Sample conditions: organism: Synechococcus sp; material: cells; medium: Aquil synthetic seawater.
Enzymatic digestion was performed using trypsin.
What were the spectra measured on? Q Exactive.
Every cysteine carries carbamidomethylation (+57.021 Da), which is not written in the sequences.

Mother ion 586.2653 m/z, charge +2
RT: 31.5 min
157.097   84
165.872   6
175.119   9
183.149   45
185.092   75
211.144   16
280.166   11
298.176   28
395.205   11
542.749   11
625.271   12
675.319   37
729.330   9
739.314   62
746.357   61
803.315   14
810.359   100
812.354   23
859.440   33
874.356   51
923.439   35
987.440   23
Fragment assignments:
157.097  a2
175.119  y1
183.149  internal PI-CO
185.092  b2
211.144  internal PI
280.166  b3-H2O
298.176  b3
395.205  y3
542.749  y9²⁺
739.314  y6-CH4SO
803.315  y6
810.359  y7-CH4SO
874.356  y7
923.439  y8-CH4SO
987.440  y8
Best match: SPIANM[+15.9949]M[+15.9949]GYR [0.99]
Precursor mass error: -0.1 ppm
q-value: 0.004
Observed mass: 1170.516 Da
Order not fixed by the main ion series: N5-M7, G8-Y9